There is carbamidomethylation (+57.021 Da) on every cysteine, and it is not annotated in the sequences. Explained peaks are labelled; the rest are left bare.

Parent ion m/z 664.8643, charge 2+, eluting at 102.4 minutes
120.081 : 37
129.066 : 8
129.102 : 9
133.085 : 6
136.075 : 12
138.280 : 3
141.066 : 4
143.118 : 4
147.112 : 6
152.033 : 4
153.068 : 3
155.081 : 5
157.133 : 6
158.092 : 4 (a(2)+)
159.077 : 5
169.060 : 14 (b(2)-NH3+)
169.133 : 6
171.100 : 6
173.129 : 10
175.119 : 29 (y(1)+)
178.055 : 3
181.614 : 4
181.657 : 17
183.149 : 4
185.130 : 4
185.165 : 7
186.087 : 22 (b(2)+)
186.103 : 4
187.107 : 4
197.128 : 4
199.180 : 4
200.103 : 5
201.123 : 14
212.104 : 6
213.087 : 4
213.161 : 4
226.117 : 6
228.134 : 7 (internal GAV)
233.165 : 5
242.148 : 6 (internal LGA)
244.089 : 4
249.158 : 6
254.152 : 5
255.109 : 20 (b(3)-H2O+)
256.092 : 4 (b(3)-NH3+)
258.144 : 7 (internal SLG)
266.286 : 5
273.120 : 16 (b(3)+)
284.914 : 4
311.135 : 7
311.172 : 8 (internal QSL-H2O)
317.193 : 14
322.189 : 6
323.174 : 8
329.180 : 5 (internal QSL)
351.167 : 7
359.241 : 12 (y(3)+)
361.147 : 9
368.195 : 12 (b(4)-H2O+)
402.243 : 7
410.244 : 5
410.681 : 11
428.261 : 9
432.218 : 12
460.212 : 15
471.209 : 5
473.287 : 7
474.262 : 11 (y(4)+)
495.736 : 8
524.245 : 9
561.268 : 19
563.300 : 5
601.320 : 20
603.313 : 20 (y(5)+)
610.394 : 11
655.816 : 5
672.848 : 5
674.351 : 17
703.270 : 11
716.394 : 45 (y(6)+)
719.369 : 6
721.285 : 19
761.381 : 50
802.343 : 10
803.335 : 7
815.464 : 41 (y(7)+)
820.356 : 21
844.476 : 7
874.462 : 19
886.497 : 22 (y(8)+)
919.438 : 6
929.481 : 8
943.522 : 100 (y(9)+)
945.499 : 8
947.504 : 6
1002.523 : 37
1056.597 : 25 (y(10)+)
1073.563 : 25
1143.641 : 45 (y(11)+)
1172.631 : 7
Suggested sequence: GQSLGAVIEDALR 99%
Chemical formula: C56H97N17O20
Monoisotopic mass: 1327.7096 Da
Mass error: +3.4 ppm
Matched intensity: 40%
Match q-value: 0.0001
Precursor neutral mass: 1327.714 Da

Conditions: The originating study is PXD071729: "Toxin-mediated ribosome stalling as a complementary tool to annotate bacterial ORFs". Organism of origin: Mycobacterium tuberculosis H37Rv. enzyme=trypsin. What were the spectra measured on? Orbitrap Eclipse.